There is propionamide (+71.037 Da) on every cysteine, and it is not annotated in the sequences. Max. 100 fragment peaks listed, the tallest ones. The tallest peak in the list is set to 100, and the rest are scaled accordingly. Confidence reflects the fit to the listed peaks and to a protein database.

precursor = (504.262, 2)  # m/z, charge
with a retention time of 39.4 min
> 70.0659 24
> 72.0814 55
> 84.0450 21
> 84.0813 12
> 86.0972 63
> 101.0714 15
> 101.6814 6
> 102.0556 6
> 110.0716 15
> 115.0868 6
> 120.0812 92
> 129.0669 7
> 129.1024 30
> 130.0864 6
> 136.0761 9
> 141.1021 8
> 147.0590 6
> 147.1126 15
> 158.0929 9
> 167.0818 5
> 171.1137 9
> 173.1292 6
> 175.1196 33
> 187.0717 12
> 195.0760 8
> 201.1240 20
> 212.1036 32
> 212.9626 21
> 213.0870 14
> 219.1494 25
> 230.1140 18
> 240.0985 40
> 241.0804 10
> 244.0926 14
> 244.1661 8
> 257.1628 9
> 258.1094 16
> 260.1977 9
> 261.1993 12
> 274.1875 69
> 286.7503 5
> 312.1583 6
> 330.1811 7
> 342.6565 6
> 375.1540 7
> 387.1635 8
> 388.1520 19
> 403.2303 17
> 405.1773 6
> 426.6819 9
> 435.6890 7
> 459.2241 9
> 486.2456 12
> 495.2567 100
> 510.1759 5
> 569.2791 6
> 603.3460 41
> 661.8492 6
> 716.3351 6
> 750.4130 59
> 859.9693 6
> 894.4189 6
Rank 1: QEFVTEVR
Confidence: 99%
Close rivals: none in contention
Share of listed intensity explained: 58%; Bonds covered: 5 of 7; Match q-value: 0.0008; Protein match: Small ribosomal subunit protein mS26 (MRPS26, Q3SZ86); Location: 72-79; Order not fixed by the main ion series: Q1-E2, V4-T5
Peak identities:
  495.2567 precursor-H2O^2+
  120.0812 imm F
  274.1875 y(2)
  750.4130 y(6)
  72.0814 imm V
  603.3460 y(5)
  240.0985 b(2)-H2O
  175.1196 y(1)
  84.0450 imm E-H2O
  201.1240 int. VT
  388.1520 b(3)-NH3
  230.1140 a(2)
  403.2303 y(3)
  258.1094 b(2)
  101.0714 a(1)
  241.0804 b(2)-NH3
  158.0929 y(1)-NH3
  257.1628 y(2)-NH3
  387.1635 b(3)-H2O
  102.0556 imm E
  405.1773 b(3)
  173.1292 int. VT-CO

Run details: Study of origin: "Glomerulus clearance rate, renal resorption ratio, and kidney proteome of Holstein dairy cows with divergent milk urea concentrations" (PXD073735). Species sampled: Bos taurus. Enzyme: trypsin. The spectra were recorded on Q Exactive HF.